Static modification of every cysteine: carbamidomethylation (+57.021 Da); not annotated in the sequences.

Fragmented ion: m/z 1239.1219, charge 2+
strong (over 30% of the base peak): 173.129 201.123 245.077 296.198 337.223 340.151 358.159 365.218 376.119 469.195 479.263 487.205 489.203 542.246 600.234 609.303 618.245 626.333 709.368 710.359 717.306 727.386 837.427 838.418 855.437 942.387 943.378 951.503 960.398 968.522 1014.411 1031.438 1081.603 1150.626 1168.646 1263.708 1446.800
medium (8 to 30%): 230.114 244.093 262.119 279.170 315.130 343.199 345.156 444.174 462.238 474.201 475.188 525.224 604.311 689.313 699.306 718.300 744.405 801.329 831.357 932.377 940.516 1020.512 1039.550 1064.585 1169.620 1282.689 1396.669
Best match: ELDEMVNEAPGPINFTQLLSLF
P(correct): 90%
PTMs: none; Elemental formula: C112H173N25O36S; Precursor mass error: +3.9 ppm; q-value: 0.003; Observed mass: 2476.229 Da; Termini: one end was not made by the enzyme; Order not shown by the fragments: E1-D3, P10-S20, L21-F22
Fragment matches: y2 = 279.170, NEA internal = 315.130, b3-H2O = 340.151, TQL internal = 343.199, MVN internal = 345.156, b3 = 358.159, PGPI internal = 365.218, DEM internal = 376.119, b4-H2O = 469.195, EMVN internal = 474.201, DEMV internal = 475.188, PGPIN internal = 479.263, b4 = 487.205, LDEM internal = 489.203, b5-H2O = 600.234, b5 = 618.245, PGPINF internal = 626.333, b6-H2O = 699.306, b6 = 717.306, b7 = 831.357, b8-H2O = 942.387, b8-NH3 = 943.378, b8 = 960.398, b9-NH3 = 1014.411, b9 = 1031.438, y9-H2O = 1064.585, y13 = 1446.800

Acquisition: Experimental condition: material: dried whole insect powder. The protein sample was treated with trypsin for digestion. The data come from Q Exactive HF.